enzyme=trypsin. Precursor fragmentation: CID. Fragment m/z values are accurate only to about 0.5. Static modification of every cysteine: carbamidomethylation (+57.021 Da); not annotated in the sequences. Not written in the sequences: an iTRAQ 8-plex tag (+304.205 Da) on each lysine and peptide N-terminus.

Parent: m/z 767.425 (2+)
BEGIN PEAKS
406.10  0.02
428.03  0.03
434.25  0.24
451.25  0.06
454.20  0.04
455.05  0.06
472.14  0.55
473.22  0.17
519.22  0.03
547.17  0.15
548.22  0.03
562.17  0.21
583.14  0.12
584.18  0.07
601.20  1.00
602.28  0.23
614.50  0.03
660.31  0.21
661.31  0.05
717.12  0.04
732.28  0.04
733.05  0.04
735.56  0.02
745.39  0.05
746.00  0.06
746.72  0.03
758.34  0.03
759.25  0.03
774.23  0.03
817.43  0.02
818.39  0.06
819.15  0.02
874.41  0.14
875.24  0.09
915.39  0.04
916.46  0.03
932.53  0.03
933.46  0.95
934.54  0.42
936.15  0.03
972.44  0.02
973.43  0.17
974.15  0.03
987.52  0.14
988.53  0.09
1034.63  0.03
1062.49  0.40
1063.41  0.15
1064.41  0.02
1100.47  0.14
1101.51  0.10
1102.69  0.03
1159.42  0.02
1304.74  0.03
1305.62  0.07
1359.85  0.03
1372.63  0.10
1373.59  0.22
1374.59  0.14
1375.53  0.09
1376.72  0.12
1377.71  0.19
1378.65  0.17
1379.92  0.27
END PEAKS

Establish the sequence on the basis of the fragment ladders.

The precursor has m/z 767.425 and charge 2+, which gives a neutral mass of 1532.835 Da.

From the C-terminus, the y series, with water plus one proton (19.018) as its origin:
y 472.14: +453.12 = a stretch of undetermined residues
y 601.20: +129.06 = E
y 817.43: +216.23 = maybe D + T, or E + S; order not shown
y 874.41: +56.98 = G
y 987.52: +113.11 = L/I
y 1100.47: +112.95 = L/I
MH+ minus the last y ion: 433.37 = E with the terminal +304.21

b ions, from the N-terminus, starting at a proton (1.007):
b1 434.25: +433.24 = E with the terminal +304.21
b2 547.17: +112.92 = L/I
b3 660.31: +113.14 = L/I
b5 818.39: +158.08 = maybe A + S, or G + T; order not shown
b6 933.46: +115.07 = D
b7 1062.49: +129.03 = E
b8 1159.42: +96.93 = P
From the final b ion to the whole peptide (MH+ minus water): 356.41 = a stretch of undetermined residues

Given the precursor mass, the b ion at 818.39 and the y ion at 817.43 break bonds that are 100.97 apart: T

Result: ELLGTDEP<356.41>, incomplete where a mass is shown. Mass does not tell L from I, so L stands for either.

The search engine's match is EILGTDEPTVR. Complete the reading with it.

TVR weighs 356.217, for the gap of 356.41.
Peptide mass: 1532.835 Da (calculated).

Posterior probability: 0.99
Matched peaks: 406.10: a1+ | 434.25: b1+ | 454.20: y4-H2O+ | 472.14: y4+ | 473.22: y4+ 13C | 519.22: a2+ | 547.17: b2+ | 548.22: b2+ 13C | 583.14: y5-H2O+ | 601.20: y5+ | 602.28: y5+ 13C | 660.31: b3+ | 661.31: b3+ 13C | 758.34: parent-H2O++ | 817.43: y7+ | 818.39: b5+ | 874.41: y8+ | 875.24: y8+ 13C | 915.39: b6-H2O+ | 916.46: b6-H2O+ 13C | 933.46: b6+ | 934.54: b6+ 13C | 987.52: y9+ | 988.53: y9+ 13C | 1062.49: b7+ | 1063.41: b7+ 13C | 1100.47: y10+ | 1101.51: y10+ 13C | 1159.42: b8+